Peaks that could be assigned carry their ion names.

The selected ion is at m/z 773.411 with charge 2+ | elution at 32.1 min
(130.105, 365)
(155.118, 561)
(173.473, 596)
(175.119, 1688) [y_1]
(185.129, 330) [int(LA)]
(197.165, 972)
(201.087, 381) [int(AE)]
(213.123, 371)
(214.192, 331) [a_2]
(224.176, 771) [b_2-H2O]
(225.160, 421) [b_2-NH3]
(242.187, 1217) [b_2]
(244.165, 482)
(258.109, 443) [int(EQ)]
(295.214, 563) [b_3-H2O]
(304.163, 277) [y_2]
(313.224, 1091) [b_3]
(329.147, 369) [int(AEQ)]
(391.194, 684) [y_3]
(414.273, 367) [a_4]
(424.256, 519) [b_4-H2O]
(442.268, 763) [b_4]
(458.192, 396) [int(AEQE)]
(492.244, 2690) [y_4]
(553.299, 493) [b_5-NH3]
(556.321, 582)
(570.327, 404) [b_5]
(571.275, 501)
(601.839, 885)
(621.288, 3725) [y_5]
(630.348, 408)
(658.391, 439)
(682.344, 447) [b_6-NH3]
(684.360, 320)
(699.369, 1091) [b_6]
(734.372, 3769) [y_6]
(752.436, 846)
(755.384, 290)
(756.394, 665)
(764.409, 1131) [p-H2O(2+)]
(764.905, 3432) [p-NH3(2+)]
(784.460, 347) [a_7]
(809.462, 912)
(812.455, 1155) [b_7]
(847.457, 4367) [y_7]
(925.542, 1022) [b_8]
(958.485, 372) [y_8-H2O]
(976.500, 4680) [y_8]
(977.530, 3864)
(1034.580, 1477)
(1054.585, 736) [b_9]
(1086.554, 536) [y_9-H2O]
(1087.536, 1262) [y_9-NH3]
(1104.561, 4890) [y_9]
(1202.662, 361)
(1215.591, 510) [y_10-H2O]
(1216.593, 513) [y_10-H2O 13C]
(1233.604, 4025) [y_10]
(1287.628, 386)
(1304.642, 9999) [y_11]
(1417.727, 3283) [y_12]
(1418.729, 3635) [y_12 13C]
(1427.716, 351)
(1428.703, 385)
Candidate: KLAEQELIETSER - secure, 99%
PTMs: none
Elemental formula: C65H112N18O25
Calculated monoisotopic mass: 1544.8046 Da
Matched intensity: 81%
Bonds covered: 12 of 12
Observed mass: 1544.807 Da
Residues the ladder does not order: none

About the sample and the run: The sample was obtained from Sus scrofa. Recorded for this sample: material: vocal fold; treatment: decellularized. The enzyme used for digestion was trypsin. Instrument = Orbitrap Fusion.